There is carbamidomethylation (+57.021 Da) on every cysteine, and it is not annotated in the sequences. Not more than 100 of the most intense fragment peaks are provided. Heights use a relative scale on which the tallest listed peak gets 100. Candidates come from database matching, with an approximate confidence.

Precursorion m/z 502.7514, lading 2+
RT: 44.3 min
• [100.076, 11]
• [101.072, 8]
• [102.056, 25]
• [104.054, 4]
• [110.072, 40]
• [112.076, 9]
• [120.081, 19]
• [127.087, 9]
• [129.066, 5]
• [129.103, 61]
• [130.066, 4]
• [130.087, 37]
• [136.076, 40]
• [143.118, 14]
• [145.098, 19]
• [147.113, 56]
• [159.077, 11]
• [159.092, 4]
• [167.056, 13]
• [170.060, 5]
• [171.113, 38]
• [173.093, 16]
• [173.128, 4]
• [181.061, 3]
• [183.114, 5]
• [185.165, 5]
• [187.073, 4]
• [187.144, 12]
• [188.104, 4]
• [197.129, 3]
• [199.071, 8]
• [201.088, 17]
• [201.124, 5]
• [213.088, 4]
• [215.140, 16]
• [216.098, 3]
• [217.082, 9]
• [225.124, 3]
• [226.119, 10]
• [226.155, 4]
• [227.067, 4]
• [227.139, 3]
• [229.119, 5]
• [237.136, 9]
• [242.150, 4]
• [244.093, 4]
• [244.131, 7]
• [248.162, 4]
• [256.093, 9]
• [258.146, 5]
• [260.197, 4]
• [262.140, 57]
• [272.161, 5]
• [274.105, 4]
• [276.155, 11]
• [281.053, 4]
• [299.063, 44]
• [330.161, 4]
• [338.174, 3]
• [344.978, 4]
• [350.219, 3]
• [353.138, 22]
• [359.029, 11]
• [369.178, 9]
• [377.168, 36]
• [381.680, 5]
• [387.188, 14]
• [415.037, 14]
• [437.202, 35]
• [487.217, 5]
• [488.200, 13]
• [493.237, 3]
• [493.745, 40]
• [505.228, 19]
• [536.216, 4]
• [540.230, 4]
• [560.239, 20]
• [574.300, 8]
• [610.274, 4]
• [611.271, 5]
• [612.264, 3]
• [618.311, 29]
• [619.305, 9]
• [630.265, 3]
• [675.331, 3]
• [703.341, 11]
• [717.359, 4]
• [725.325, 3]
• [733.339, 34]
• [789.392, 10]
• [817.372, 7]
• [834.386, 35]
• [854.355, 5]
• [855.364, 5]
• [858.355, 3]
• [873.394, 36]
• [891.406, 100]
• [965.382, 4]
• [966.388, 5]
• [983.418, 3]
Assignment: IGTDIQDN[Deamidated]K (confident)
Modified residues: deamidation on N8
Elemental formula: C41H69N11O18
Error: +6.0 ppm
Bond coverage: 8 of 8
From protein: Farnesyl pyrophosphate synthase (FDPS, P14324)
Matched peaks:
101.072  imm. Q
129.103  y1-18
130.087  y1-17
143.118  a2
147.113  y1
159.077  int. GT
171.113  b2
199.071  int. TD-18
201.124  int. DI-28
216.098  int. QD-28
217.082  int. TD
229.119  int. DI
242.150  int. IQ
244.093  int. QD
244.131  y2-18
256.093  int. GTD-18
262.140  y2
272.161  b3
274.105  int. GTD
369.178  b4-18
377.168  y3
387.188  b4
437.202  y8-18^2
487.217  y4-18
488.200  y4-17
493.745  p-18^2
505.228  y4
618.311  y5
733.339  y6
834.386  y7
873.394  y8-18
891.406  y8

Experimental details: The sample is from Homo sapiens. Recorded for this sample: material: colorectal tissue, microdissected cells (FFPE); clinical group: adenoma. The protein sample was treated with trypsin for digestion. The fragmentation method was HCD.